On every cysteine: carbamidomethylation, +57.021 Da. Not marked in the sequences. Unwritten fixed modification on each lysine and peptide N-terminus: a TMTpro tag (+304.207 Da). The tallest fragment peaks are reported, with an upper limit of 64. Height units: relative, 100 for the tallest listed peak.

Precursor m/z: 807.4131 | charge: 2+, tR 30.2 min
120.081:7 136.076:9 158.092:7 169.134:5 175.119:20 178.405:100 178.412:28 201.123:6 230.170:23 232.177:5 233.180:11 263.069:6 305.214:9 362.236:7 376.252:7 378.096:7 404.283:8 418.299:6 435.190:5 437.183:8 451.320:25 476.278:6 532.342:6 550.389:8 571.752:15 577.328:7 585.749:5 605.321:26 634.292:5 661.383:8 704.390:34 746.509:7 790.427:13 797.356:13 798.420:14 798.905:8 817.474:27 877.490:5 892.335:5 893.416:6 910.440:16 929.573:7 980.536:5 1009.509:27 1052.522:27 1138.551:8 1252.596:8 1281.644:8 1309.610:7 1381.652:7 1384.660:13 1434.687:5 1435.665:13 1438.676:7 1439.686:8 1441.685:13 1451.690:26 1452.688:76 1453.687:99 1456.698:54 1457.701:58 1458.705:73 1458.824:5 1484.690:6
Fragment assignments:
ion	m/z
y1	175.12
y6	634.29
y7	797.36
y8	910.44
y9	1009.51
y10	1138.55
y11	1252.60
b1	362.24
b2	476.28
b3	605.32
b4	704.39
b5	817.47
b6	980.54
b9	1281.64
y1-NH3	158.09
y8-NH3	893.42
a3	577.33
precursor-NH3^2	798.91
imm. F	120.08
imm. Y	136.08
intact tag	305.21
Candidate: GNEVLYN[Ammonia-loss]GFTGR, probability 70%

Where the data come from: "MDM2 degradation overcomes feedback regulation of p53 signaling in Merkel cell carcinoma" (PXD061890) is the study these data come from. Organism of origin: Homo sapiens. Proteins were proteolysed with trypsin. Mass spectrometer Orbitrap Fusion Lumos, fragmentation HCD.